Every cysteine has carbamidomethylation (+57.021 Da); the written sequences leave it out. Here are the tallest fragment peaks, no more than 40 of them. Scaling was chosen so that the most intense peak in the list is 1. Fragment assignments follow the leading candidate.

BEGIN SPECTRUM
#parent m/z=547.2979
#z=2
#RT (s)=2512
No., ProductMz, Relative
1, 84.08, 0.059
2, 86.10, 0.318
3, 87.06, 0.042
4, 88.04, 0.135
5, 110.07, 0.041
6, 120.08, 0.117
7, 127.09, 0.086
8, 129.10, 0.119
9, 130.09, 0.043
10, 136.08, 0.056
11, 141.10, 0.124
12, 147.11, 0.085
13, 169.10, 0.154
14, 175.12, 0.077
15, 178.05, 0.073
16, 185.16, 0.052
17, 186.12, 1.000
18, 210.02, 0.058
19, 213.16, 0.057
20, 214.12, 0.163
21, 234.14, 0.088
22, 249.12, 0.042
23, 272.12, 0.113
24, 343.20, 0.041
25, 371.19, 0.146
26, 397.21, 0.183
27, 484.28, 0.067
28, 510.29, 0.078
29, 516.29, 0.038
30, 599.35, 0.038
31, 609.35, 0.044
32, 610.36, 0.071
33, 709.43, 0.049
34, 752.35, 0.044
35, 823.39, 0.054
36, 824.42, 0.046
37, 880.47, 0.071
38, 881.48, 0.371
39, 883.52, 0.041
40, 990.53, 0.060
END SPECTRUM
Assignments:
- 84.08: Imm-K-NH3
- 86.10: Imm-L/I
- 87.06: a(1)+
- 88.04: Imm-D
- 129.10: y(1)-H2O+
- 130.09: y(1)-NH3+
- 136.08: Imm-Y
- 147.11: y(1)+
- 185.16: internal VI-CO
- 186.12: a(2)+
- 213.16: internal VI
- 214.12: b(2)+
- 234.14: y(2)+
- 272.12: internal VGD
- 371.19: internal VGDV
- 397.21: y(3)+
- 510.29: y(4)+
- 609.35: y(5)+
- 880.47: y(8)+
Match: NVGDVVIYSK, very strong, 99%
Elemental formula: C49H80N12O16
Theoretical neutral mass: 1092.5815 Da
Intensity explained: 63%
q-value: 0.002
Protein's organism: Amycolatopsis mediterranei
Neutral mass: 1092.581 Da
Residues the ladder does not order: N1-V2, G3-V5

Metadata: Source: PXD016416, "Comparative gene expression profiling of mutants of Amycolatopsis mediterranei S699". The sample material stems from Amycolatopsis mediterranei S699. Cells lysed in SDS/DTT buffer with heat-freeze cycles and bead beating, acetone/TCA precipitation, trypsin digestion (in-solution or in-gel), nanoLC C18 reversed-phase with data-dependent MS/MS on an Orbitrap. Experimental condition: material: cells. Peptides were generated by digestion with trypsin. The instrument used was Q Exactive.